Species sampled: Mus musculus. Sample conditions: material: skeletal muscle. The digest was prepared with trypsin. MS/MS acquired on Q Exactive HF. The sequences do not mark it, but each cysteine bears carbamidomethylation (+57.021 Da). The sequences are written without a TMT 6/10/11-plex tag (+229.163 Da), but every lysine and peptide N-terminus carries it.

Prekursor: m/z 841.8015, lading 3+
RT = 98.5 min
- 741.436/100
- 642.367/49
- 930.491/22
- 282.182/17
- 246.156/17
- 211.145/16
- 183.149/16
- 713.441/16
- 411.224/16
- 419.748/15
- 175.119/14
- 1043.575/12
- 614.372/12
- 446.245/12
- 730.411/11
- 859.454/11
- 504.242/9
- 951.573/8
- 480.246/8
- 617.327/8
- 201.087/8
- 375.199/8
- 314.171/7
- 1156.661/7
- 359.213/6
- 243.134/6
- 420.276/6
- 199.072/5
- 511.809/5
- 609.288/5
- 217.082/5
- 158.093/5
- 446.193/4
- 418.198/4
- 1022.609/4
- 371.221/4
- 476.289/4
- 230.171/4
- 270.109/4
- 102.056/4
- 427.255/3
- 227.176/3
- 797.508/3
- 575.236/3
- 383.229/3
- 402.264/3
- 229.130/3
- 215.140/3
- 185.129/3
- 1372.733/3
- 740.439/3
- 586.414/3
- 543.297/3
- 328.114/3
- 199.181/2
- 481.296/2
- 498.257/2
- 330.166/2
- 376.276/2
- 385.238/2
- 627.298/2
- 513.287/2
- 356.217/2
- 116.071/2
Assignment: ESPVVPLAESELLAEILEEAR 99%
Modified residues: only the fixed ones
Calculated mass: 2522.3682 Da
Protein match: Trans-1,2-dihydrobenzene-1,2-diol dehydrogenase (Dhdh, Q9DBB8)
Residues: 301-321
Organism: Mus musculus
Neutral mass: 2522.383 Da
Fragment matches:
- 741.436/100 b5
- 642.367/49 b4
- 930.491/22 y8
- 282.182/17 internal PLA
- 246.156/17 y2
- 211.145/16 internal PL
- 183.149/16 internal PL-CO
- 713.441/16 a5
- 411.224/16 internal PLAE
- 419.748/15 n/a
- 175.119/14 y1
- 1043.575/12 y9
- 614.372/12 a4
- 446.245/12 b2
- 730.411/11 y6
- 859.454/11 y7
- 504.242/9 y4
- 951.573/8 b7
- 480.246/8 n/a
- 617.327/8 y5
- 201.087/8 internal AE
- 375.199/8 y3
- 314.171/7 internal LAE
- 1156.661/7 y10
- 359.213/6 b1
- 243.134/6 internal EL
- 420.276/6 n/a
- 199.072/5 internal ES-H2O
- 511.809/5 n/a
- 609.288/5 n/a
- 217.082/5 internal ES
- 158.093/5 y1-NH3
- 446.193/4 n/a
- 418.198/4 n/a
- 1022.609/4 b8
- 371.221/4 n/a
- 476.289/4 n/a
- 230.171/4 tag ion
- 270.109/4 n/a
- 102.056/4 E immonium
- 427.255/3 internal ELLA
- 227.176/3 internal LL
- 797.508/3 n/a
- 575.236/3 n/a
- 383.229/3 internal SPVV
- 402.264/3 n/a
- 229.130/3 y2-NH3
- 215.140/3 internal EL-CO
- 185.129/3 internal LA
- 1372.733/3 y12
- 740.439/3 n/a
- 586.414/3 n/a
- 543.297/3 b3
- 328.114/3 n/a
- 199.181/2 internal LL-CO
- 481.296/2 n/a
- 498.257/2 internal PLAES
- 330.166/2 internal SEL
- 376.276/2 n/a
- 385.238/2 n/a
- 627.298/2 internal PLAESE
- 513.287/2 y9-H2O²⁺
- 356.217/2 internal ELL
- 116.071/2 n/a